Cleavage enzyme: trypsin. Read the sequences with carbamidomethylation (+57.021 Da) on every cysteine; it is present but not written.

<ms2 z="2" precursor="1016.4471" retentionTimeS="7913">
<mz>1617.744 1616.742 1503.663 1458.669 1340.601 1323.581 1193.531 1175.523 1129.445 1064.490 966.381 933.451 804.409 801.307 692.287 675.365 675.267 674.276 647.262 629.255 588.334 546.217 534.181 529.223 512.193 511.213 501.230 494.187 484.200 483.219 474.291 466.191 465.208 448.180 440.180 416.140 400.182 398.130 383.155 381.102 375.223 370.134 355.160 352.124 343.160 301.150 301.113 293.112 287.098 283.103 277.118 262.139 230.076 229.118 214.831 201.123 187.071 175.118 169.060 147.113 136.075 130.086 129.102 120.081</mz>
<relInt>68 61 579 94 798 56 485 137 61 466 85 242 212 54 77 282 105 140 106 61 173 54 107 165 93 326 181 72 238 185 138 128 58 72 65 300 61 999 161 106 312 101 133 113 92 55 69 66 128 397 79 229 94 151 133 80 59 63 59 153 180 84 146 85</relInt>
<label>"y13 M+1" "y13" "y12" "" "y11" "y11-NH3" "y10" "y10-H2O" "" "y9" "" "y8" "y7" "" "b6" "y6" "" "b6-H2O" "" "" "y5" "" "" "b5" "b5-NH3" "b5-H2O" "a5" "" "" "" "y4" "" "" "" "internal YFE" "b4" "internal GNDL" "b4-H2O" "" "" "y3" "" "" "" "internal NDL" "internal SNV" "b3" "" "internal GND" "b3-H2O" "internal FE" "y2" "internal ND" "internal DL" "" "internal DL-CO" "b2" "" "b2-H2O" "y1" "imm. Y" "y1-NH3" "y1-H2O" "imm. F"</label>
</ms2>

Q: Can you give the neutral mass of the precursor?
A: Subtract 1.00728 from the m/z and multiply the result by 2: 2030.880 Da.

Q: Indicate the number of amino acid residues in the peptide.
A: 17 residues long.

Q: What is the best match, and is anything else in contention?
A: EGNDLYFEMEESNVLDK
Certainty: 0.99

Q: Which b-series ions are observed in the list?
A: b2, b3, b4, b5 and b6.